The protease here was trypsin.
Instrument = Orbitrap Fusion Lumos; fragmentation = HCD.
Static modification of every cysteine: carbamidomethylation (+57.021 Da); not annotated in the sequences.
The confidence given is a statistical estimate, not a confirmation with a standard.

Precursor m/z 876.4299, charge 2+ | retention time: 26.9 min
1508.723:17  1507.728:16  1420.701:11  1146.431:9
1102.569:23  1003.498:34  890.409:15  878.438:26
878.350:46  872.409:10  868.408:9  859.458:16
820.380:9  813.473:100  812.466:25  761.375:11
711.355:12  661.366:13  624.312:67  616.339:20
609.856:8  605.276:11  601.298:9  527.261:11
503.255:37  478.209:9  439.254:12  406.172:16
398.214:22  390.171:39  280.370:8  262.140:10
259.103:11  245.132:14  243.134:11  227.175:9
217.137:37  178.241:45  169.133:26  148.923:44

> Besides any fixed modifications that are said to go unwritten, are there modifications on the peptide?
No, there is none to report.

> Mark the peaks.
398.21 (y3 +HNK); 527.26 (y4 +E); 624.31 (y5 +P); 761.38 (y6 +H); 890.41 (y7 +E); 1003.50 (y8 +L); 1102.57 (y9 +V); 1420.70 (y12 +GNF); 1507.73 (y13 +S); 245.13 (b2 +IM); 872.41 (y7-H2O); 217.14 (a2); 259.10 (internal SGN); 406.17 (internal SGNF); 478.21 (internal PEHN); 1508.72 (y13 13C)

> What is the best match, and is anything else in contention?
IMSGNFVLEHPEHNK
Conf.: 99%

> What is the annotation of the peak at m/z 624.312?
m/z 624.312 is labelled y5, which refers to the last 5 residues (PEHNK), charge 1+.

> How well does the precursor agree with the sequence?
The calculated m/z comes out at 876.4303, for an error of -0.5 ppm.